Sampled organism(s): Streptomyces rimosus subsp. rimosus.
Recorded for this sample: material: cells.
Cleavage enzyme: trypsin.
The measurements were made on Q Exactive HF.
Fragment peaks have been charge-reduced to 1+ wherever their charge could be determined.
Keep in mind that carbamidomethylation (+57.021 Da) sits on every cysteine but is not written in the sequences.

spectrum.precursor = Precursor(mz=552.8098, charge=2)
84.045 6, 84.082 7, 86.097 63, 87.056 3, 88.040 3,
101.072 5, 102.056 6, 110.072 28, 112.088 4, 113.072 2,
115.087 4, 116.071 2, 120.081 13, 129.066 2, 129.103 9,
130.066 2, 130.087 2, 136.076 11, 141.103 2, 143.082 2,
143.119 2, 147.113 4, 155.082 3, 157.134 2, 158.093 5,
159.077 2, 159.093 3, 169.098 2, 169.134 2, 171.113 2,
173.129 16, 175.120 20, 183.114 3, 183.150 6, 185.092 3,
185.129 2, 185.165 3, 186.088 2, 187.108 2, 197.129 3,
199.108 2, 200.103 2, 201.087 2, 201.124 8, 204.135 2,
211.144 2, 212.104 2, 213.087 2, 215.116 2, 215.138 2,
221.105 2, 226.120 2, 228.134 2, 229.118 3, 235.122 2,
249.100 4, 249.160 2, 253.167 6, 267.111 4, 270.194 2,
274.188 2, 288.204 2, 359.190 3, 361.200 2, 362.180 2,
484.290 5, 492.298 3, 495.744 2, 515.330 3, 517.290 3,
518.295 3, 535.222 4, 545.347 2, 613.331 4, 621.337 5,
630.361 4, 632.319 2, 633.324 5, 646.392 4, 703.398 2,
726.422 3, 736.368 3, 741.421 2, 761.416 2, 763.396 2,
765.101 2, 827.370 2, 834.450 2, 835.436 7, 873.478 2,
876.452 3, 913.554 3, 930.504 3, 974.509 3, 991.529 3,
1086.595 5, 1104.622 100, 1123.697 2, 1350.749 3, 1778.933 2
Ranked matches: {"IRVDELFGR": "99%"}
Mods: none
Calculated monoisotopic mass: 1103.6087 Da
Precursor error: -3.3 ppm
Share of listed intensity explained: 52%
Bonds covered: 8 of 8
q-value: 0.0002
Organism: Streptomyces rimosus
Precursor neutral mass: 1103.605 Da
Order not fixed by the main ion series: none
Fragment matches: imm. E-18 at 84.045, imm. L/I at 86.097, imm. D at 88.040, imm. E at 102.056, imm. R-17 at 112.088, imm. F at 120.081, y1-17 at 158.093, y1 at 175.120, y2-17 at 215.116, b2-17 at 253.167, b2 at 270.194, y3-18 at 361.200, y3-17 at 362.180, b4 at 484.290, y4 at 492.298, b5 at 613.331, y5 at 621.337, b6 at 726.422, y6 at 736.368, y7 at 835.436, b7 at 873.478, b8 at 930.504, y8-17 at 974.509, y8 at 991.529, prec at 1104.622